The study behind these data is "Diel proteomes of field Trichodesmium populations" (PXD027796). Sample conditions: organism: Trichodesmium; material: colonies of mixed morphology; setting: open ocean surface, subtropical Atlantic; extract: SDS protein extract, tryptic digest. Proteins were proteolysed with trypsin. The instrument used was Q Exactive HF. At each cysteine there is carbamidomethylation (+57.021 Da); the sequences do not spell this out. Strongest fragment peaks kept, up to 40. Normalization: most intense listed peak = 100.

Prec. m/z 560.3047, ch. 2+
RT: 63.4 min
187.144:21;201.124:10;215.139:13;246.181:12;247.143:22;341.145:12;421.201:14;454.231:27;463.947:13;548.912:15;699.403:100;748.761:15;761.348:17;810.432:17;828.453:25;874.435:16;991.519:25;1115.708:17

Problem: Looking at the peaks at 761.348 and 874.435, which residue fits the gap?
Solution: A gap of 113.087 fits leucine or isoleucine (L/I), residue mass 113.084.

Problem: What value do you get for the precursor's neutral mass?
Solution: The m/z less the proton mass (1.00728), all multiplied by 2, is 1118.595 Da.

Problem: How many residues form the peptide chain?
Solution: 9 residues long.

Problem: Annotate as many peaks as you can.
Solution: y2 246.181, PEN internal 341.145, b3 421.201, PENL internal 454.231, y6 699.403, b6 761.348, y7-H2O 810.432, y7 828.453, b7 874.435, y8 991.519

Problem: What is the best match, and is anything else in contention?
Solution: KYEPENLVK (99%)

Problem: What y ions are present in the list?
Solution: y2, y6, y7 and y8.

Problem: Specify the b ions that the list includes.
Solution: b3, b6 and b7.

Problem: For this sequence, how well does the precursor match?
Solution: Calculated m/z: 560.3059; error: -2.1 ppm.

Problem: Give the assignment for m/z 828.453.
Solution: The ion observed at m/z 828.453 is y7. It represents the last 7 residues (EPENLVK), charge 1+.